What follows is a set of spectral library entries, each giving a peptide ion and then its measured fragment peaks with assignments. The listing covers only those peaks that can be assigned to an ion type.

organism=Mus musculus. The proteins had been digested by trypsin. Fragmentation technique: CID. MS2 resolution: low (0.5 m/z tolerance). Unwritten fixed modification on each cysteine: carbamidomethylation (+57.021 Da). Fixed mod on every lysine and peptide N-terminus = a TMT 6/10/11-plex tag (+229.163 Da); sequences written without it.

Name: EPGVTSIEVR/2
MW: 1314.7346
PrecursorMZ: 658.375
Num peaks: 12
274.21 318 y2
331.27 152 a1
359.21 495 b1
513.30 44 b3
612.40 59 b4
649.54 269 prec-H2O++
782.35 48 b6-H2O
800.38 45 b6
957.43 999 y9
958.45 104 y9 iso1
1042.58 731 b8
1141.60 95 b9
How sure: secure

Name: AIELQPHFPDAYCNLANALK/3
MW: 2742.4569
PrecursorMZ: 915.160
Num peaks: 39
376.17 313 y1
489.25 178 y2
509.73 693 b7++
543.23 241 b3 or y3-NH3
560.26 234 y3
583.39 938 b8++
656.19 156 b4
674.25 368 y4
675.26 169 y4 iso1
689.58 591 b10++
725.04 329 b11++
745.25 425 y5
746.36 194 y5 iso1
784.17 999 b5
785.23 502 b5 iso1
790.05 573 y12++
806.58 470 b12++
858.33 126 y6
863.89 457 y13++
886.80 131 b13++
909.24 130 prec-H2O+++
943.44 222 b14++
972.40 244 y7
980.82 720 y15++
1000.16 787 b15++
1018.31 328 b7
1019.33 155 b7 iso1
1035.74 715 b16++
1092.58 255 b17++
1128.40 563 b18++
1132.39 192 y8
1165.37 348 b8 or y18++
1184.95 620 b19++
1295.35 211 y9
1296.44 144 y9 iso1
1366.52 179 y10
1367.54 155 y10 iso1
1578.49 596 y12
1579.53 660 y12 iso1
How sure: secure